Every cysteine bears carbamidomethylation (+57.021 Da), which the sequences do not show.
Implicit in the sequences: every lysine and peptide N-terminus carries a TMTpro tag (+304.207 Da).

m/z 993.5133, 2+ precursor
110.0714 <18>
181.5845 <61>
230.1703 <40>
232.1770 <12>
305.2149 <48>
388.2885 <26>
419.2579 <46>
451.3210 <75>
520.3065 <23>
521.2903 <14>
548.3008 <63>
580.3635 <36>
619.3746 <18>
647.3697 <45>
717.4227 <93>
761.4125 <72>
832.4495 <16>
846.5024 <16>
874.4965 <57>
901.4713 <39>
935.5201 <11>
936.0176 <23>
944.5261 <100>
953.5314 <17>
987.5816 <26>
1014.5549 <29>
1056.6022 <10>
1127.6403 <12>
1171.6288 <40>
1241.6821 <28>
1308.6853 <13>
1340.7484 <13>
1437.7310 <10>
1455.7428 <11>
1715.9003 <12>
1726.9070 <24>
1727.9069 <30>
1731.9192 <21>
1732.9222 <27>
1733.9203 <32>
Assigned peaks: immonium H (110.0714) | whole tag (305.2149) | b1 (419.2579) | y1 (451.3210) | a2 (520.3065) | b2 (548.3008) | y2 (580.3635) | a3 (619.3746) | b3 (647.3697) | y3 (717.4227) | b4 (761.4125) | y4 (832.4495) | a5 (846.5024) | b5 (874.4965) | y5-H3PO4 (901.4713) | precursor-H3PO4²⁺ (944.5261) | b6 (987.5816) | y6-H3PO4 (1014.5549) | b7-H3PO4 (1056.6022) | y7-H3PO4 (1127.6403) | b8-H3PO4 (1171.6288) | y8-H3PO4 (1241.6821) | b9-H3PO4 (1308.6853) | y9-H3PO4 (1340.7484) | b10-H3PO4 (1437.7310)
Proposed peptides:
- NEVNLIS[+79.9663]DHEK (99%)
Molecular formula: C70[13C]14H139N18[15N]4O30P; Monoisotopic mass: 1985.0116 Da; Precursor error: +0.2 ppm; Matched intensity: 72%; Backbone bonds with an ion: 10 of 10; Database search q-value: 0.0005; Protein: HECT-type E3 ubiquitin transferase (PF3D7_0704600, C0H4K6); Measured neutral mass: 1985.012 Da

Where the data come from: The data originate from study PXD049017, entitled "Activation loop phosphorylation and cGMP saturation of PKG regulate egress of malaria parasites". The sample was sourced from Plasmodium falciparum 3D7. Sample conditions: strain: 3D7; material: schizonts; treatment: compound 2 for 2 h then washout for 15 min; extract: phosphopeptides (SMOAC TiO2 and Fe-NTA), high pH reversed-phase fraction; tmt mix: PKG-GFP control, pkg T695A and pkg T695E lines (rapamycin treated), 3 biological x 2 technical replicates; fraction: 4. Protein digestion was performed with trypsin. Spectra from Orbitrap Eclipse, fragmentation method HCD.